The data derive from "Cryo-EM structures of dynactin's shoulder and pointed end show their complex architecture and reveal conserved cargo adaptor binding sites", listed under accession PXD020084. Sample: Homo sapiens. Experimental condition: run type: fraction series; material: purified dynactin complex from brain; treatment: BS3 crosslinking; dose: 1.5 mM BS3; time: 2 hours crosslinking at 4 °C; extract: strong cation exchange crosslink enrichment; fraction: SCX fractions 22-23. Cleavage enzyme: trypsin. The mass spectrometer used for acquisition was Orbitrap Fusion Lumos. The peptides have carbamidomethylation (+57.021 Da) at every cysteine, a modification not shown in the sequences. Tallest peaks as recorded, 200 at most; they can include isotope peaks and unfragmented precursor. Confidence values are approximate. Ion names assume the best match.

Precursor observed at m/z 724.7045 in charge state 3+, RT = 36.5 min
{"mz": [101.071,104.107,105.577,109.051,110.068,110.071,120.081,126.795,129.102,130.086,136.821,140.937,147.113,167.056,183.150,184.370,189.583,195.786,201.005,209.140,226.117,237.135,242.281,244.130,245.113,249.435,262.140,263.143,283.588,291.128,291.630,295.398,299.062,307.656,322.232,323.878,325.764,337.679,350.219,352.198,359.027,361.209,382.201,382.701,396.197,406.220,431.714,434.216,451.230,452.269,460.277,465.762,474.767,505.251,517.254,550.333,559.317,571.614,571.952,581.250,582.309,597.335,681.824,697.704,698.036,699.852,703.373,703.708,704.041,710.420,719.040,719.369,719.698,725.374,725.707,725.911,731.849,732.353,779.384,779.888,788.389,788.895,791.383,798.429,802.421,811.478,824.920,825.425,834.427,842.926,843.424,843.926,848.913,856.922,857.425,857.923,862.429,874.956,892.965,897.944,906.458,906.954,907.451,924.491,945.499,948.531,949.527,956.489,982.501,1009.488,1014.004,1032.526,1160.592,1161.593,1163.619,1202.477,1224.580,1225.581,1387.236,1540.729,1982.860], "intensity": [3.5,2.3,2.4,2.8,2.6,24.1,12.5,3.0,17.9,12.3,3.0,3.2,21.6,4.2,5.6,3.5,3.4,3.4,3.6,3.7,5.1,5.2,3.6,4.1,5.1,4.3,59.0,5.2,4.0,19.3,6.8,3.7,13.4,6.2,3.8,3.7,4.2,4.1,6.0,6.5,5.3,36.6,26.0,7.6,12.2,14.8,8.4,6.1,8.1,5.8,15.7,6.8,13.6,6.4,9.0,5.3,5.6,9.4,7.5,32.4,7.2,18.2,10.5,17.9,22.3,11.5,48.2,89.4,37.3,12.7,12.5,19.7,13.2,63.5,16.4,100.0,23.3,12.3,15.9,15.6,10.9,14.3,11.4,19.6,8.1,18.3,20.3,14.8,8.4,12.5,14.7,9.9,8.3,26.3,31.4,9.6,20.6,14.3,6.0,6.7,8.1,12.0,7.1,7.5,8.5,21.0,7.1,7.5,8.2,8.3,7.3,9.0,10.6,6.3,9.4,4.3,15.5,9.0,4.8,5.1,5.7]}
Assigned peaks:
101.071 immonium Q
110.071 immonium H
120.081 immonium F
129.102 y1-H2O
130.086 y1-NH3
147.113 y1
209.140 internal HV-CO
237.135 internal HV
244.130 y2-H2O
245.113 y2-NH3
262.140 y2
263.143 y2 M+1
291.128 b4 2+
291.630 b4 2+ M+1
350.219 internal IHV
352.198 internal HTI
361.209 y3
396.197 b6 2+
406.220 a3
431.714 b7 2+
434.216 b3
451.230 internal HVVD
460.277 y4
465.762 y8-H2O 2+
474.767 y8 2+
505.251 b8 2+
517.254 b4-CH4SO
581.250 b4
582.309 y10 2+
597.335 y5
703.373 parent-CH4SO 3+
703.708 parent-CH4SO 3+ M+1
704.041 parent-CH4SO 3+ M+2
710.420 y6
731.849 b12 2+
732.353 b12 2+ M+1
779.384 b13-H2O 2+
779.888 b13-H2O 2+ M+1
788.389 b13 2+
788.895 b13 2+ M+1
791.383 b6
798.429 b7-CH4SO
834.427 a7
856.922 b14 2+
857.425 b14 2+ M+1
857.923 b14 2+ M+2
862.429 b7
897.944 b15-NH3 2+
906.458 b15 2+
906.954 b15 2+ M+1
907.451 b15 2+ M+2
945.499 b8-CH4SO
948.531 y8
949.527 y8 M+1
1009.488 b8
1032.526 b9-CH4SO
1160.592 b10-CH4SO
1161.593 b10-CH4SO M+1
1163.619 y10
1224.580 b10
1225.581 b10 M+1
Assignment: RNYM(+15.99)PLAFSQHTIHVVDK
Est. probability: 0.99
Mods: oxidation on M4 | Molecular formula: C97H150N28O27S | Monoisotopic mass: 2171.0946 Da | Precursor error: -1.3 ppm | Share of listed intensity explained: 60% | Bonds covered: 12 of 17 | Neutral mass: 2171.092 Da | Order not fixed by the main ion series: R1-Y3, P5-L6, S9-Q10, H11-T12